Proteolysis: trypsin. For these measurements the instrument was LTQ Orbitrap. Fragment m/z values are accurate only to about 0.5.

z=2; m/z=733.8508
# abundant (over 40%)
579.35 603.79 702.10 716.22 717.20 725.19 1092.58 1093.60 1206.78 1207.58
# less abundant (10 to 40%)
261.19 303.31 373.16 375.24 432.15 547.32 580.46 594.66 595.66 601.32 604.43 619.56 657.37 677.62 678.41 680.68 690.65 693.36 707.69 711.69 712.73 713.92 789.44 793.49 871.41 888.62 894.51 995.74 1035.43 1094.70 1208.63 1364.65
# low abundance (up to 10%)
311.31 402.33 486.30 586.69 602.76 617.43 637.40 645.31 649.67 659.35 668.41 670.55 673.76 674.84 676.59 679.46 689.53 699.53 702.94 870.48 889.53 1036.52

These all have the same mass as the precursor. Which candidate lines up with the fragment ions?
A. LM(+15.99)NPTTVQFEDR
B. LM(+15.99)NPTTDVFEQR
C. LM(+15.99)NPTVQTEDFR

Selected: B, LM(+15.99)NPTTDVFEQR. Count of matched b and y ions: 9 for A, 16 for B and 8 for C.

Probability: 0.99
Interpreted peaks: 261.19: b2 | 303.31: y2 | 375.24: b3 | 432.15: y3 | 579.35: y4 | 580.46: y4 13C | 603.79: y10++ | 657.37: b6-NH3 | 677.62: y11++ | 725.19: prec-H2O++ | 789.44: b7 | 793.49: y6 | 870.48: b8-H2O | 871.41: b8-NH3 | 888.62: b8 | 889.53: b8 13C | 894.51: y7 | 995.74: y8 | 1035.43: b9 | 1036.52: b9 13C | 1092.58: y9 | 1093.60: y9 13C | 1206.78: y10